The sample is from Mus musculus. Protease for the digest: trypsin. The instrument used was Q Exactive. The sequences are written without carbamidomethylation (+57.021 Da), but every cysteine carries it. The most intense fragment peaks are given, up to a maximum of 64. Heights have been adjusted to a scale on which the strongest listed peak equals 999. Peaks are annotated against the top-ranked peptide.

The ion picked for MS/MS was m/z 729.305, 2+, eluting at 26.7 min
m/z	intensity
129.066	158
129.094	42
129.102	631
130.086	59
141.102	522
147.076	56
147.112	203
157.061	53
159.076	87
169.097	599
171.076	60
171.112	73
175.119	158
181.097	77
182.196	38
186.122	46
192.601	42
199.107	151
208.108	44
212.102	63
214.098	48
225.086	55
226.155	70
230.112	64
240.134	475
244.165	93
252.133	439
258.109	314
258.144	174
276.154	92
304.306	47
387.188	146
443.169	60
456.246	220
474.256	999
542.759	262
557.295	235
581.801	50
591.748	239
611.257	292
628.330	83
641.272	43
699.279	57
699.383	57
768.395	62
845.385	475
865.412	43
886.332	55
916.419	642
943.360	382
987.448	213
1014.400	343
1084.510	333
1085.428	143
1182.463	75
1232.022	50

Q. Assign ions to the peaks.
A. 147.112 y1+; 276.154 y2+; 474.256 y4+; 886.332 y7+; 943.360 y8+; 1014.400 y9+; 1085.428 y10+; 591.748 y11++; 1182.463 b12+; 129.102 y1-H2O+; 130.086 y1-NH3+; 258.144 y2-H2O+; 456.246 y4-H2O+; 557.295 y5-H3PO4+; 628.330 y6-H3PO4+; 845.385 y8-H3PO4+; 916.419 y9-H3PO4+; 987.448 y10-H3PO4+; 1084.510 y11-H3PO4+; 542.759 y11-H3PO4++; 157.061 b2-H2O+; 258.109 b3-H2O+; 147.076 a2+; 129.066 AG internal; 141.102 PA-CO internal; 169.097 PA internal; 171.112 TP-CO internal; 181.097 TP-H2O internal; 199.107 TP internal; 240.134 PAA internal

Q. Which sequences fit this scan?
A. SSTPAAGCAT(+79.97)PTEK
Match confidence: 0.99